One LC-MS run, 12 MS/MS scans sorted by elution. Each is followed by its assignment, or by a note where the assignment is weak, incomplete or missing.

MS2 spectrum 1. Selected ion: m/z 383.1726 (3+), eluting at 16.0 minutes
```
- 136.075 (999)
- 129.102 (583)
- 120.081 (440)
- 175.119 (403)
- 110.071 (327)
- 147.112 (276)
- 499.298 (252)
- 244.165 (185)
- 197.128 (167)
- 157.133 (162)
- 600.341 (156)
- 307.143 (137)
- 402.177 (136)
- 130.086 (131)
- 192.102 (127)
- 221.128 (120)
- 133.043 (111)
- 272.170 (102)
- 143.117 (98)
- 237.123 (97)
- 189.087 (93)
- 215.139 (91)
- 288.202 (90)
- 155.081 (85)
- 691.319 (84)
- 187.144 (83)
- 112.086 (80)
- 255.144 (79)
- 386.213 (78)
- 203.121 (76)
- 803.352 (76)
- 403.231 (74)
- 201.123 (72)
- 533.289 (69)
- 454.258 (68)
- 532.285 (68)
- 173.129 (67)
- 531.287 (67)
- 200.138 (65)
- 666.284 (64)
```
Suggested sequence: LAC[Carbamidomethyl]HDFC[Carbamidomethyl]PK (confident)
Modifications: carbamidomethylation on C3 and carbamidomethylation on C7
Fragment assignments:
```
- 136.075 (999) (?)
- 129.102 (583) (y1-H2O)
- 120.081 (440) (imm(F))
- 175.119 (403) (?)
- 110.071 (327) (imm(H))
- 147.112 (276) (y1)
- 499.298 (252) (?)
- 244.165 (185) (y2)
- 197.128 (167) (?)
- 157.133 (162) (a2)
- 600.341 (156) (?)
- 307.143 (137) (?)
- 402.177 (136) (y6 2+)
- 130.086 (131) (y1-NH3)
- 192.102 (127) (?)
- 221.128 (120) (?)
- 133.043 (111) (imm(C(cam)))
- 272.170 (102) (?)
- 143.117 (98) (?)
- 237.123 (97) (?)
- 189.087 (93) (?)
- 215.139 (91) (?)
- 288.202 (90) (?)
- 155.081 (85) (?)
- 691.319 (84) (?)
- 187.144 (83) (?)
- 112.086 (80) (?)
- 255.144 (79) (?)
- 386.213 (78) (?)
- 203.121 (76) (?)
- 803.352 (76) (y6)
- 403.231 (74) (?)
- 201.123 (72) (?)
- 533.289 (69) (?)
- 454.258 (68) (?)
- 532.285 (68) (?)
- 173.129 (67) (?)
- 531.287 (67) (?)
- 200.138 (65) (?)
- 666.284 (64) (y5)
```

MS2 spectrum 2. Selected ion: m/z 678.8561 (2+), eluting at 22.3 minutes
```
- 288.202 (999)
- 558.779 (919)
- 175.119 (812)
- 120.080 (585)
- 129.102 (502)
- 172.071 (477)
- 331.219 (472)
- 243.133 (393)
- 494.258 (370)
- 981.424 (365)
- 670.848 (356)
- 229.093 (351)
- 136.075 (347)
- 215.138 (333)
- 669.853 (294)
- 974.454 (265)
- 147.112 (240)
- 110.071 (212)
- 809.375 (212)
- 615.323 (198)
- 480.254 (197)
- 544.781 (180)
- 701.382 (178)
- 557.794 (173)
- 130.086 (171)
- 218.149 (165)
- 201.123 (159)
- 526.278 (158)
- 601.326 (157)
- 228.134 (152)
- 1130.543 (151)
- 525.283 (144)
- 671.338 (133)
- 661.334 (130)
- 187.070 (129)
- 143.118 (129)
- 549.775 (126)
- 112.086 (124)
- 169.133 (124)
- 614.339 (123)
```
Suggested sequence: ELVQC[Carbamidomethyl]LAPN[Deamidated]RR (possible)
Fragment assignments:
```
- 288.202 (999) (?)
- 558.779 (919) (?)
- 175.119 (812) (y1)
- 120.080 (585) (?)
- 129.102 (502) (?)
- 172.071 (477) (?)
- 331.219 (472) (y2)
- 243.133 (393) (b2)
- 494.258 (370) (?)
- 981.424 (365) (?)
- 670.848 (356) (?)
- 229.093 (351) (?)
- 136.075 (347) (?)
- 215.138 (333) (a2)
- 669.853 (294) (p-H2O 2+)
- 974.454 (265) (?)
- 147.112 (240) (?)
- 110.071 (212) (?)
- 809.375 (212) (?)
- 615.323 (198) (?)
- 480.254 (197) (?)
- 544.781 (180) (?)
- 701.382 (178) (?)
- 557.794 (173) (y9 2+)
- 130.086 (171) (?)
- 218.149 (165) (?)
- 201.123 (159) (?)
- 526.278 (158) (y4-NH3)
- 601.326 (157) (?)
- 228.134 (152) (?)
- 1130.543 (151) (?)
- 525.283 (144) (?)
- 671.338 (133) (?)
- 661.334 (130) (?)
- 187.070 (129) (?)
- 143.118 (129) (?)
- 549.775 (126) (?)
- 112.086 (124) (imm(R-NH3))
- 169.133 (124) (?)
- 614.339 (123) (y5)
```

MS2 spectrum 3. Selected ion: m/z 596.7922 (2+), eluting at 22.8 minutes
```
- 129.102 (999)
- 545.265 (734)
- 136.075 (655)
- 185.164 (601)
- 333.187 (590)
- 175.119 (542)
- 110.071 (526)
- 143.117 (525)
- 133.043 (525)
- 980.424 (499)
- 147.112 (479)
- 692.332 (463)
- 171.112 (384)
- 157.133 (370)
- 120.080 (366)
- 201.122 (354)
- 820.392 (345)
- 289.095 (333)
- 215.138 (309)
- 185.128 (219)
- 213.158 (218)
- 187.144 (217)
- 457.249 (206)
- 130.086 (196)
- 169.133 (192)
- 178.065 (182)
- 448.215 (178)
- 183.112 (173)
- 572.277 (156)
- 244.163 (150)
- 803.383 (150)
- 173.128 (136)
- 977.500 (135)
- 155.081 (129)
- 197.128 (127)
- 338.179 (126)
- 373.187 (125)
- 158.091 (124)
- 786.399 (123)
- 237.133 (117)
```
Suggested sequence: VLC[Carbamidomethyl]QFPN[Deamidated]GTR (confident)
Modifications: carbamidomethylation on C3 and deamidation on N7
Fragment assignments:
```
- 129.102 (999) (?)
- 545.265 (734) (y5)
- 136.075 (655) (?)
- 185.164 (601) (a2)
- 333.187 (590) (y3)
- 175.119 (542) (y1)
- 110.071 (526) (?)
- 143.117 (525) (?)
- 133.043 (525) (imm(C(cam)))
- 980.424 (499) (y8)
- 147.112 (479) (?)
- 692.332 (463) (y6)
- 171.112 (384) (?)
- 157.133 (370) (?)
- 120.080 (366) (imm(F))
- 201.122 (354) (?)
- 820.392 (345) (y7)
- 289.095 (333) (?)
- 215.138 (309) (?)
- 185.128 (219) (?)
- 213.158 (218) (b2)
- 187.144 (217) (?)
- 457.249 (206) (?)
- 130.086 (196) (?)
- 169.133 (192) (?)
- 178.065 (182) (?)
- 448.215 (178) (y4)
- 183.112 (173) (?)
- 572.277 (156) (?)
- 244.163 (150) (?)
- 803.383 (150) (?)
- 173.128 (136) (?)
- 977.500 (135) (?)
- 155.081 (129) (?)
- 197.128 (127) (?)
- 338.179 (126) (?)
- 373.187 (125) (b3)
- 158.091 (124) (y1-NH3)
- 786.399 (123) (?)
- 237.133 (117) (?)
```

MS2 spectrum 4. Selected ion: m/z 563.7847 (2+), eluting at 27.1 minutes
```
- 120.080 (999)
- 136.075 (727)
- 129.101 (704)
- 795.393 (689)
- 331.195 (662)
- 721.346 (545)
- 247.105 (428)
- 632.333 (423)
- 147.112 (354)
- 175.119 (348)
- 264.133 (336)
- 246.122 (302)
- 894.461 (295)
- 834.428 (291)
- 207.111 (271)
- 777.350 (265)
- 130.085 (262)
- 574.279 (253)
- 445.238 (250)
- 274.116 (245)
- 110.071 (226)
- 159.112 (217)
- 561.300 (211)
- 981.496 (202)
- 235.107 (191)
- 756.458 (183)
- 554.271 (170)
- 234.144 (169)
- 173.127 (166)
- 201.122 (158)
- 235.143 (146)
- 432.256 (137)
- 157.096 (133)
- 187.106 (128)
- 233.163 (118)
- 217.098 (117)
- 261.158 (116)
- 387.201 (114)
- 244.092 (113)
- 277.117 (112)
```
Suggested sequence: QYLFENPSK via the M+1 peak (confident)
Modifications: none
Fragment assignments:
```
- 120.080 (999) (imm(F))
- 136.075 (727) (imm(Y))
- 129.101 (704) (y1-H2O)
- 795.393 (689) (?)
- 331.195 (662) (y3)
- 721.346 (545) (y6)
- 247.105 (428) (?)
- 632.333 (423) (?)
- 147.112 (354) (y1)
- 175.119 (348) (?)
- 264.133 (336) (a2)
- 246.122 (302) (?)
- 894.461 (295) (?)
- 834.428 (291) (y7)
- 207.111 (271) (?)
- 777.350 (265) (b6-H2O)
- 130.085 (262) (y1-NH3)
- 574.279 (253) (y5)
- 445.238 (250) (y4)
- 274.116 (245) (b2-H2O)
- 110.071 (226) (?)
- 159.112 (217) (?)
- 561.300 (211) (?)
- 981.496 (202) (?)
- 235.107 (191) (?)
- 756.458 (183) (?)
- 554.271 (170) (p-H2O 2+)
- 234.144 (169) (y2)
- 173.127 (166) (?)
- 201.122 (158) (?)
- 235.143 (146) (?)
- 432.256 (137) (?)
- 157.096 (133) (?)
- 187.106 (128) (?)
- 233.163 (118) (internal LF-CO)
- 217.098 (117) (?)
- 261.158 (116) (internal LF)
- 387.201 (114) (b3-H2O)
- 244.092 (113) (internal EN)
- 277.117 (112) (internal FE)
```

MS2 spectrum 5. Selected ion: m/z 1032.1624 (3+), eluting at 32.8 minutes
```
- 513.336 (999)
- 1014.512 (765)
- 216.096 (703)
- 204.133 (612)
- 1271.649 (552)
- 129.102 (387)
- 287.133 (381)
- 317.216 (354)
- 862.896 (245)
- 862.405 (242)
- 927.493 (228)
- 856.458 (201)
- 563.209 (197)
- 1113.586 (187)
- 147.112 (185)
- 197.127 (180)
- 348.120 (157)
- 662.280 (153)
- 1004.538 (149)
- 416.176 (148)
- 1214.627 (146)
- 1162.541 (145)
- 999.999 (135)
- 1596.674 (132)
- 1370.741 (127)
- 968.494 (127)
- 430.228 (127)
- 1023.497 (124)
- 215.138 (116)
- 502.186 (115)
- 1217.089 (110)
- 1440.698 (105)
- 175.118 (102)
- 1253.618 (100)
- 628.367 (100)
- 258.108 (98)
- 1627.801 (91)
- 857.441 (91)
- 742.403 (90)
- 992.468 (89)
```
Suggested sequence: unassigned

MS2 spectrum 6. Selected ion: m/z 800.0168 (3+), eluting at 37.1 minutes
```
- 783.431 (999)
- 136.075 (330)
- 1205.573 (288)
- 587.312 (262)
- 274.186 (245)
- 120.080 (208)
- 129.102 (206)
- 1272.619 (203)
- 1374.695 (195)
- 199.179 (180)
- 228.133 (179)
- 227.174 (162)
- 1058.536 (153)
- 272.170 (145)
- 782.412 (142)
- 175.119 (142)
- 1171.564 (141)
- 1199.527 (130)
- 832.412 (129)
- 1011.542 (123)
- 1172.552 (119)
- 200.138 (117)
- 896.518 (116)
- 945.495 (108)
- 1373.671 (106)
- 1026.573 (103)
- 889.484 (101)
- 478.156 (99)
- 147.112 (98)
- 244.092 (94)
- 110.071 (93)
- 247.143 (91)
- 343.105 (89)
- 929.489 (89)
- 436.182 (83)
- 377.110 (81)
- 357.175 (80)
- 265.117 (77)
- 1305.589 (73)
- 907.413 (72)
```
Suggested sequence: HVDQFNESLEYETEQLC[Carbamidomethyl]EK (possible)
Fragment assignments:
```
- 783.431 (999) (?)
- 136.075 (330) (imm(Y))
- 1205.573 (288) (?)
- 587.312 (262) (?)
- 274.186 (245) (?)
- 120.080 (208) (imm(F))
- 129.102 (206) (y1-H2O)
- 1272.619 (203) (?)
- 1374.695 (195) (?)
- 199.179 (180) (?)
- 228.133 (179) (?)
- 227.174 (162) (?)
- 1058.536 (153) (?)
- 272.170 (145) (?)
- 782.412 (142) (?)
- 175.119 (142) (?)
- 1171.564 (141) (?)
- 1199.527 (130) (b10)
- 832.412 (129) (?)
- 1011.542 (123) (?)
- 1172.552 (119) (?)
- 200.138 (117) (?)
- 896.518 (116) (?)
- 945.495 (108) (?)
- 1373.671 (106) (?)
- 1026.573 (103) (?)
- 889.484 (101) (?)
- 478.156 (99) (?)
- 147.112 (98) (y1)
- 244.092 (94) (?)
- 110.071 (93) (imm(H))
- 247.143 (91) (?)
- 343.105 (89) (?)
- 929.489 (89) (?)
- 436.182 (83) (y3)
- 377.110 (81) (?)
- 357.175 (80) (?)
- 265.117 (77) (?)
- 1305.589 (73) (?)
- 907.413 (72) (y7)
```

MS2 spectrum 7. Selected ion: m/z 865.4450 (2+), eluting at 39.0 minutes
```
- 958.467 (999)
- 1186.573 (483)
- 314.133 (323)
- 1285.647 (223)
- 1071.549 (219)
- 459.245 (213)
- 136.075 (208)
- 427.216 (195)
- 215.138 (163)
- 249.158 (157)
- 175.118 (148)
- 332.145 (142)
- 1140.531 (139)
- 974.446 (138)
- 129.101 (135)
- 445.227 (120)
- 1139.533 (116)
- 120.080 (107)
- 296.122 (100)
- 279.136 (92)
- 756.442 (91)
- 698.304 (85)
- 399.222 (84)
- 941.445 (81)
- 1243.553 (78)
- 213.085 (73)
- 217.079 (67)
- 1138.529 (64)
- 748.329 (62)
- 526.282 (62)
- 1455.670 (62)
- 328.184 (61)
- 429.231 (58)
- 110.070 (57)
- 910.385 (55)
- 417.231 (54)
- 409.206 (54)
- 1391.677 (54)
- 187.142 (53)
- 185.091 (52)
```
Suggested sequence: no peptide assigned

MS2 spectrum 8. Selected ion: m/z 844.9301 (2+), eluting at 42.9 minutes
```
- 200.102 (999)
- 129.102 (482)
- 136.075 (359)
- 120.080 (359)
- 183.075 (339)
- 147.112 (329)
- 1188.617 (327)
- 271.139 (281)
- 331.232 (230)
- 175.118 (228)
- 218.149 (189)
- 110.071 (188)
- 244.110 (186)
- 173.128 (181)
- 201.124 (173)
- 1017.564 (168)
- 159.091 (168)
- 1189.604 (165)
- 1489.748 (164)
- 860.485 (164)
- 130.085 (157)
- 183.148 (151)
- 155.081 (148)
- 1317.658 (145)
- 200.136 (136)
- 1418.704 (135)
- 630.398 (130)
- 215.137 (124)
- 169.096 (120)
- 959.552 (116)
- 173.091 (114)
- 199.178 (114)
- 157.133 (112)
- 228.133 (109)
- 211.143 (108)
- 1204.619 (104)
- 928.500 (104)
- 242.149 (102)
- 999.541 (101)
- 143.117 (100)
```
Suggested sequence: AQATENN[Deamidated]VTEWILAK (possible); alternatively AQATEN[Deamidated]NVTEWILAK (possible)
The fragments leave the site open.
Fragment assignments (first sequence):
```
- 200.102 (999) (b2)
- 129.102 (482) (y1-H2O)
- 136.075 (359) (?)
- 120.080 (359) (?)
- 183.075 (339) (b2-NH3)
- 147.112 (329) (y1)
- 1188.617 (327) (y10)
- 271.139 (281) (b3)
- 331.232 (230) (y3)
- 175.118 (228) (?)
- 218.149 (189) (y2)
- 110.071 (188) (?)
- 244.110 (186) (?)
- 173.128 (181) (?)
- 201.124 (173) (y2-NH3)
- 1017.564 (168) (?)
- 159.091 (168) (imm(W))
- 1189.604 (165) (?)
- 1489.748 (164) (y13)
- 860.485 (164) (y7)
- 130.085 (157) (y1-NH3)
- 183.148 (151) (?)
- 155.081 (148) (internal AT-H2O)
- 1317.658 (145) (y11)
- 200.136 (136) (?)
- 1418.704 (135) (y12)
- 630.398 (130) (y5)
- 215.137 (124) (?)
- 169.096 (120) (?)
- 959.552 (116) (y8)
- 173.091 (114) (internal AT)
- 199.178 (114) (?)
- 157.133 (112) (?)
- 228.133 (109) (?)
- 211.143 (108) (?)
- 1204.619 (104) (?)
- 928.500 (104) (?)
- 242.149 (102) (?)
- 999.541 (101) (?)
- 143.117 (100) (?)
```

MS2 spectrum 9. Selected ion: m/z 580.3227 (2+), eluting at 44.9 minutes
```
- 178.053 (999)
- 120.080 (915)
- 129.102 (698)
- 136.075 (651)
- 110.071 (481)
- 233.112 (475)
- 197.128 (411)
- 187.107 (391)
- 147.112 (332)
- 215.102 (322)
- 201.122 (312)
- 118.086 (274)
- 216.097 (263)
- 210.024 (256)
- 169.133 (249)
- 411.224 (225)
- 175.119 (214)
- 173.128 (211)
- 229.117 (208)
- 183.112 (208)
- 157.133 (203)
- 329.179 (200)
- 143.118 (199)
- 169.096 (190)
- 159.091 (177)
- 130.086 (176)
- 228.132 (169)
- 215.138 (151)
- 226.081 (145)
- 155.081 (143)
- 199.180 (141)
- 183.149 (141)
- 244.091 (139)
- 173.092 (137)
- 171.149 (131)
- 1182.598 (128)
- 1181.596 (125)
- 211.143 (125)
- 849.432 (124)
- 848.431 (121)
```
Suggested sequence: AGVLAGYPVVDV (possible)
Fragment assignments:
```
- 178.053 (999) (?)
- 120.080 (915) (?)
- 129.102 (698) (?)
- 136.075 (651) (imm(Y))
- 110.071 (481) (?)
- 233.112 (475) (y2)
- 197.128 (411) (?)
- 187.107 (391) (?)
- 147.112 (332) (?)
- 215.102 (322) (y2-H2O)
- 201.122 (312) (?)
- 118.086 (274) (y1)
- 216.097 (263) (?)
- 210.024 (256) (?)
- 169.133 (249) (?)
- 411.224 (225) (?)
- 175.119 (214) (?)
- 173.128 (211) (?)
- 229.117 (208) (?)
- 183.112 (208) (?)
- 157.133 (203) (?)
- 329.179 (200) (?)
- 143.118 (199) (?)
- 169.096 (190) (?)
- 159.091 (177) (?)
- 130.086 (176) (?)
- 228.132 (169) (b3)
- 215.138 (151) (?)
- 226.081 (145) (?)
- 155.081 (143) (?)
- 199.180 (141) (?)
- 183.149 (141) (?)
- 244.091 (139) (?)
- 173.092 (137) (?)
- 171.149 (131) (?)
- 1182.598 (128) (?)
- 1181.596 (125) (?)
- 211.143 (125) (?)
- 849.432 (124) (?)
- 848.431 (121) (?)
```

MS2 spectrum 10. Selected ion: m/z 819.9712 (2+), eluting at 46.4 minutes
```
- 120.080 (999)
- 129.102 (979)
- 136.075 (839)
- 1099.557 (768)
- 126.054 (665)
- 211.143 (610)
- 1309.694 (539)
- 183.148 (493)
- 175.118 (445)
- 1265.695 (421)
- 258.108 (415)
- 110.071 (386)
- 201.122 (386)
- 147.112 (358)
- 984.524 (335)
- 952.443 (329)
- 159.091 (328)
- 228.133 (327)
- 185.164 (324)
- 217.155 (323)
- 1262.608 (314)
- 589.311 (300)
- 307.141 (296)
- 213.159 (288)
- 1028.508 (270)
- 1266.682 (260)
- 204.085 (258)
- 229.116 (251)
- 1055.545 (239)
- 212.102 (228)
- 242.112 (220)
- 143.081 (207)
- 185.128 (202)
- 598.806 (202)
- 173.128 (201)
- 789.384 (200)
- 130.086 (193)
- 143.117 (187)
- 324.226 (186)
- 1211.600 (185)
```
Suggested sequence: GAVETAEKLEAPLIVV (likely)
Fragment assignments:
```
- 120.080 (999) (?)
- 129.102 (979) (?)
- 136.075 (839) (?)
- 1099.557 (768) (b11)
- 126.054 (665) (?)
- 211.143 (610) (?)
- 1309.694 (539) (b13)
- 183.148 (493) (?)
- 175.118 (445) (?)
- 1265.695 (421) (?)
- 258.108 (415) (?)
- 110.071 (386) (?)
- 201.122 (386) (?)
- 147.112 (358) (?)
- 984.524 (335) (?)
- 952.443 (329) (?)
- 159.091 (328) (?)
- 228.133 (327) (b3)
- 185.164 (324) (?)
- 217.155 (323) (y2)
- 1262.608 (314) (?)
- 589.311 (300) (?)
- 307.141 (296) (?)
- 213.159 (288) (?)
- 1028.508 (270) (b10)
- 1266.682 (260) (?)
- 204.085 (258) (?)
- 229.116 (251) (?)
- 1055.545 (239) (?)
- 212.102 (228) (?)
- 242.112 (220) (?)
- 143.081 (207) (?)
- 185.128 (202) (?)
- 598.806 (202) (b12 2+)
- 173.128 (201) (?)
- 789.384 (200) (?)
- 130.086 (193) (?)
- 143.117 (187) (?)
- 324.226 (186) (?)
- 1211.600 (185) (?)
```

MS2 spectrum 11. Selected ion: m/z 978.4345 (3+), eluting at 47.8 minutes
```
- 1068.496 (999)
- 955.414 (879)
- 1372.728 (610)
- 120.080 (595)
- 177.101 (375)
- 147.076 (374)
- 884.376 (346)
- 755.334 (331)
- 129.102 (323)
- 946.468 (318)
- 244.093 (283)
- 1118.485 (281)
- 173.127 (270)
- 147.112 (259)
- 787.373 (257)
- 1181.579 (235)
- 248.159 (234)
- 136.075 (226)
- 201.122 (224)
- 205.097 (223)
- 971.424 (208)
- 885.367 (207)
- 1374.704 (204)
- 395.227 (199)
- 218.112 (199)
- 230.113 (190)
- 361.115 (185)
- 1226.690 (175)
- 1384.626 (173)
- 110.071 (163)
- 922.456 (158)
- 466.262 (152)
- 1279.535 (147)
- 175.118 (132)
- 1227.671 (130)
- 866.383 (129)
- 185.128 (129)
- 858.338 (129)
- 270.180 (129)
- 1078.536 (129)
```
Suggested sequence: GFTQDDGHIFC[Carbamidomethyl]TEDQILAEC[Carbamidomethyl]EAFTK via the M+1 peak (confident)
Modifications: carbamidomethylation on C11 and carbamidomethylation on C20
Fragment assignments:
```
- 1068.496 (999) (y9)
- 955.414 (879) (y8)
- 1372.728 (610) (?)
- 120.080 (595) (imm(F))
- 177.101 (375) (a2)
- 147.076 (374) (?)
- 884.376 (346) (y7)
- 755.334 (331) (y6)
- 129.102 (323) (y1-H2O)
- 946.468 (318) (?)
- 244.093 (283) (internal QD)
- 1118.485 (281) (b10)
- 173.127 (270) (?)
- 147.112 (259) (y1)
- 787.373 (257) (?)
- 1181.579 (235) (y10)
- 248.159 (234) (y2)
- 136.075 (226) (?)
- 201.122 (224) (?)
- 205.097 (223) (b2)
- 971.424 (208) (b9)
- 885.367 (207) (?)
- 1374.704 (204) (?)
- 395.227 (199) (y3)
- 218.112 (199) (?)
- 230.113 (190) (internal TQ)
- 361.115 (185) (internal AEC[Carbamidomethyl])
- 1226.690 (175) (?)
- 1384.626 (173) (?)
- 110.071 (163) (imm(H))
- 922.456 (158) (?)
- 466.262 (152) (y4)
- 1279.535 (147) (?)
- 175.118 (132) (?)
- 1227.671 (130) (?)
- 866.383 (129) (?)
- 185.128 (129) (internal LA)
- 858.338 (129) (b8)
- 270.180 (129) (?)
- 1078.536 (129) (?)
```

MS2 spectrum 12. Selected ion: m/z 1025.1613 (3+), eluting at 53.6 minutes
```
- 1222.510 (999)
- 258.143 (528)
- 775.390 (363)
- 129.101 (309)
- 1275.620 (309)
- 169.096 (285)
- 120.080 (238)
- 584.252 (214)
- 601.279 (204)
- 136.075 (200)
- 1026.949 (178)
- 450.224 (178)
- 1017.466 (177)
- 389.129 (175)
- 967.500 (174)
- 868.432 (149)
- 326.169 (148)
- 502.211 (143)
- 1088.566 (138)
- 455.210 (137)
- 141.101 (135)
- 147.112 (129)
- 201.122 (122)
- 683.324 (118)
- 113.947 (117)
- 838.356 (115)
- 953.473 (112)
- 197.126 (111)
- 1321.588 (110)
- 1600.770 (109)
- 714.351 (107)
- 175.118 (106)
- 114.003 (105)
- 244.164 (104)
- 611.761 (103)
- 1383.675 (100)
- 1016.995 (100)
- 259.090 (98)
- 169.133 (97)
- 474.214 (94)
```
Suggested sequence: SGEDIVLATVALPVEEEVPSAEGEAAETPAA + a sodium ion in place of a proton (+21.982 Da) (site open) (possible)
Fragment assignments:
```
- 1222.510 (999) (y13)
- 258.143 (528) (y3)
- 775.390 (363) (?)
- 129.101 (309) (?)
- 1275.620 (309) (?)
- 169.096 (285) (?)
- 120.080 (238) (?)
- 584.252 (214) (internal PVEEE)
- 601.279 (204) (b6)
- 136.075 (200) (?)
- 1026.949 (178) (?)
- 450.224 (178) (?)
- 1017.466 (177) (?)
- 389.129 (175) (b4)
- 967.500 (174) (b10-H2O)
- 868.432 (149) (b9-H2O)
- 326.169 (148) (internal PVE)
- 502.211 (143) (b5)
- 1088.566 (138) (?)
- 455.210 (137) (internal PVEE)
- 141.101 (135) (?)
- 147.112 (129) (?)
- 201.122 (122) (?)
- 683.324 (118) (internal PVEEEV)
- 113.947 (117) (?)
- 838.356 (115) (y9)
- 953.473 (112) (?)
- 197.126 (111) (?)
- 1321.588 (110) (y14)
- 1600.770 (109) (?)
- 714.351 (107) (?)
- 175.118 (106) (?)
- 114.003 (105) (?)
- 244.164 (104) (?)
- 611.761 (103) (?)
- 1383.675 (100) (?)
- 1016.995 (100) (?)
- 259.090 (98) (?)
- 169.133 (97) (?)
- 474.214 (94) (a5)
```

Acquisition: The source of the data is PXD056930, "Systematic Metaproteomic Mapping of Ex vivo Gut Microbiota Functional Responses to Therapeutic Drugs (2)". Recorded for this sample: organism: human gut metagenome; material: feces (ex vivo cultured gut microbiota). Proteolysis: trypsin. Instrument: Orbitrap Exploris 480 (fragmentation by HCD).